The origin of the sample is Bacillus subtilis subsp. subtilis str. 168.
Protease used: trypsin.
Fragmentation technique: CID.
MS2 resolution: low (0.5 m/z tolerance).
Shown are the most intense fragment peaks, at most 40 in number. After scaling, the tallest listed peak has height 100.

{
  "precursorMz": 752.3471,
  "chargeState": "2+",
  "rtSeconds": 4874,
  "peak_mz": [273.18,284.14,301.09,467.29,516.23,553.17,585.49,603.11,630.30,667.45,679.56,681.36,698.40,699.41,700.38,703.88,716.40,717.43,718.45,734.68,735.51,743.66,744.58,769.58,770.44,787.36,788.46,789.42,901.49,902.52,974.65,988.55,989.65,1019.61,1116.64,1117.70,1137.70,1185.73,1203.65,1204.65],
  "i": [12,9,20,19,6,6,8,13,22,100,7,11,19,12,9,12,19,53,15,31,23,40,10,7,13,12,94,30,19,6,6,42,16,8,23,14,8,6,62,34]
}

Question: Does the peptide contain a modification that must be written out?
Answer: No, none to report.

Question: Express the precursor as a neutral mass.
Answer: Multiplying (m/z − 1.00728) by 2 gives a neutral mass of 1502.680 Da.

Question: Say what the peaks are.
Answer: 788.46 is y6; 1203.65 is y10; 717.43 is y5; 988.55 is y8; 743.66 is prec-H2O^2; 1204.65 is y10 isotope; 789.42 is y6 isotope; 1116.64 is y9; 630.30 is y4; 301.09 is b2; 901.49 is y7; 467.29 is y3; 698.40 is b6-H2O; 716.40 is b6; 989.65 is y8 isotope; 718.45 is y5 isotope; 1117.70 is y9 isotope; 770.44 is b7-NH3 or y6-H2O; 273.18 is a2; 787.36 is b7; 284.14 is b2-NH3; 1019.61 is b9-H2O; 585.49 is b5-H2O; 769.58 is b7-H2O; 1185.73 is y10-H2O; 902.52 is y7 isotope; 516.23 is b4

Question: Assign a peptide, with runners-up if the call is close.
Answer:
1. NWSQSIASYYER (confidence 99%)

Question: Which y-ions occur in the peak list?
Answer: y3, y4, y5, y6, y7, y8, y9 and y10.

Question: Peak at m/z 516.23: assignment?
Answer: The ion at m/z 516.23 is b4, corresponding to the first 4 residues (NWSQ), charge 1+.

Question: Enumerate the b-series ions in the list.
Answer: b2, b4, b6 and b7.